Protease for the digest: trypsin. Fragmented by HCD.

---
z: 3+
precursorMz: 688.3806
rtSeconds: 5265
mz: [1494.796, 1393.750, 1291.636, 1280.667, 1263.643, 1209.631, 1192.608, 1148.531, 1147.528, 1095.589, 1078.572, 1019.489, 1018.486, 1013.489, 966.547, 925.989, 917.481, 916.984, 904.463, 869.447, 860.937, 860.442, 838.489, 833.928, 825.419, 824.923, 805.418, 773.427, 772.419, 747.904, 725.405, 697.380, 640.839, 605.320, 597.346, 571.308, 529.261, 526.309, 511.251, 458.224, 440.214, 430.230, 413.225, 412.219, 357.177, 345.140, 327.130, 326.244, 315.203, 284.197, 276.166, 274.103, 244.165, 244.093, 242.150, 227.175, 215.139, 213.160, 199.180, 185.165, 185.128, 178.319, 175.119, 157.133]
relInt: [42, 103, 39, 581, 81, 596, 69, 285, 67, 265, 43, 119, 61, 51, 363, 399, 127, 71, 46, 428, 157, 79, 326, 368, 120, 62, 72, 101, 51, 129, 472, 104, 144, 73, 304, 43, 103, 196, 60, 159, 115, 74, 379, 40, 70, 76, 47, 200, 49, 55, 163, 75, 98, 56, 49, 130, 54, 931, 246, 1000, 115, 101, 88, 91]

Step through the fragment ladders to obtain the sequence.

The precursor has m/z 688.3806 and charge 3+, which gives a neutral mass of 2062.120 Da.

y series, read from the C-terminus, beginning at water plus a proton (19.018):
y1 175.119: +156.101 = R
y2 276.166: +101.047 = T
y3 413.225: +137.059 = H
y4 526.309: +113.084 = L/I
y5 597.346: +71.037 = A
y6 725.405: +128.059 = Q
y7 838.489: +113.084 = L/I
y8 966.547: +128.058 = Q
y9 1095.589: +129.042 = E
y10 1209.631: +114.042 = N
y11 1280.667: +71.036 = A
y12 1393.750: +113.083 = L/I
y13 1494.796: +101.046 = T
Last y ion to whole peptide (MH+): 568.33 = a gap, left open

Start at 1.007 (a proton) and follow the b series from the N-terminus:
b2 213.160: +212.153 = a gap that may be L/I + V (this step gives no order)
b3 326.244: +113.084 = L/I

Joining the ladders at b 326.244 and y 1494.796: 243.09 = a gap that may be D + Q, or E + N, or G + W (this step gives no order)

So far the sequence reads [212.153 Da]L[243.09 Da]TLANEQLQALHTR, with masses in place of the unread parts. Mass does not tell L from I, so L stands for either.

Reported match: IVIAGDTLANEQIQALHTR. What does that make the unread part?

212.153 = IV (calculated 212.152)
243.09 = AGD (calculated 243.086)
Peptide mass: 2062.117 Da (calculated).

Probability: 0.99
Peak annotations: 175.12 is y1; 276.17 is y2; 413.23 is y3; 526.31 is y4; 597.35 is y5; 725.41 is y6; 838.49 is y7; 966.55 is y8; 1095.59 is y9; 1209.63 is y10; 605.32 is y10^2; 1280.67 is y11; 640.84 is y11^2; 1393.75 is y12; 697.38 is y12^2; 1494.80 is y13; 747.90 is y13^2; 805.42 is y14^2; 833.93 is y15^2; 869.45 is y16^2; 925.99 is y17^2; 213.16 is b2; 326.24 is b3; 1078.57 is y9-NH3; 1192.61 is y10-NH3; 1263.64 is y11-NH3; 824.92 is y15-H2O^2; 825.42 is y15-NH3^2; 860.44 is y16-H2O^2; 860.94 is y16-NH3^2; 916.98 is y17-H2O^2; 917.48 is y17-NH3^2; 185.17 is a2; 157.13 is internal IA-CO; 185.13 is internal IA; 215.14 is internal TL; 242.15 is internal QI; 244.09 is internal NE; 274.10 is internal GDT; 284.20 is internal VIA; 345.14 is internal AGDT; 357.18 is internal IAGD
Likely interfering peptide: LLEDMTNELAPK (2+, m/z 687.35): 227.18 is b2; 244.17 is y2; 315.20 is y3; 772.42 is y7; 1018.49 is y9; 1147.53 is y10